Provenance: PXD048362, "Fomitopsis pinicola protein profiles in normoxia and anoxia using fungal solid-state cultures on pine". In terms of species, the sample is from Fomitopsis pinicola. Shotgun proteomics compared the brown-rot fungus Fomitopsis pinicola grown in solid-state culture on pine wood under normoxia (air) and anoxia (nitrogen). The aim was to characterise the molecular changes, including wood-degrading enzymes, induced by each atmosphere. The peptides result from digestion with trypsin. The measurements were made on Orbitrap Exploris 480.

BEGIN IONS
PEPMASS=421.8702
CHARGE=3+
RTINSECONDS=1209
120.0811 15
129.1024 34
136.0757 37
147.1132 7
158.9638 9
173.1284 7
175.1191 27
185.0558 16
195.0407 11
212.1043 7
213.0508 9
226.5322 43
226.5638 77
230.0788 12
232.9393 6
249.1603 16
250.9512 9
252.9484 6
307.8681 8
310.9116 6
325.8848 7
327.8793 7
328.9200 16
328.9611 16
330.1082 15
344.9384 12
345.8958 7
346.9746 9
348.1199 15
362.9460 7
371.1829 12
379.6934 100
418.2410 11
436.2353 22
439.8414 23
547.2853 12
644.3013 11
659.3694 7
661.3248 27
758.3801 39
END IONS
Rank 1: DNYLPNEKDR
Confidence: 0.99
Mods: none; Elemental formula: C53H82N16O20; Bond coverage: 7 of 9; Measured neutral mass: 1262.589 Da; Residues the ladder does not order: D1-N2, K8-D9
Marked peaks: [(136.0757, "Imm-Y"), (175.1191, "y1"), (212.1043, "int. PN"), (213.0508, "b2-NH3"), (230.0788, "b2"), (371.1829, "y6-NH3²⁺"), (379.6934, "y6²⁺"), (418.2410, "y3"), (436.2353, "y7²⁺"), (547.2853, "y4"), (644.3013, "y5-NH3"), (661.3248, "y5"), (758.3801, "y6")]